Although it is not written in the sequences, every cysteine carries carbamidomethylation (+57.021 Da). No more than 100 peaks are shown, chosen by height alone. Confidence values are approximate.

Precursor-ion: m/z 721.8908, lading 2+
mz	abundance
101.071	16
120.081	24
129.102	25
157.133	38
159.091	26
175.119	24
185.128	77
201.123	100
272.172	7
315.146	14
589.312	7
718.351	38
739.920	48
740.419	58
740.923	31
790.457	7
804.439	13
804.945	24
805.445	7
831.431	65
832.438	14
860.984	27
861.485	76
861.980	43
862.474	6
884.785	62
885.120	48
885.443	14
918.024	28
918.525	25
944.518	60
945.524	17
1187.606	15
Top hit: LAAGWLIEQAGWK
Certainty: firm, 99%
PTMs: none
Elemental formula: C69H103N17O17
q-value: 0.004
Organism: Pseudomonas putida
Residues the ladder does not order: L1-A2, G4-W5, Q9-K13
Interpreted peaks:
ion	m/z
y5+	589.31
y6+ +E	718.35
y7+ +I	831.43
y8+ +L	944.52
y10+ +GW	1187.61
b2+ +LA	185.13
y1-H2O+	129.10
a2+	157.13
int(AGW)	315.15
imm(Q)	101.07
imm(W)	159.09
y7+ 13C	832.44
y8+ 13C	945.52

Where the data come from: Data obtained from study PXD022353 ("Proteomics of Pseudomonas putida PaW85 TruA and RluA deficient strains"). The specimen is from Pseudomonas putida KT2440. Sample details: strain: PaW85 (KT2440 isogenic); material: whole cells; genotype: rluA deletion; medium: M9 glucose + casamino acids; time: mid-log phase. Proteins were subjected to digestion with trypsin. Instrument: LTQ Orbitrap XL.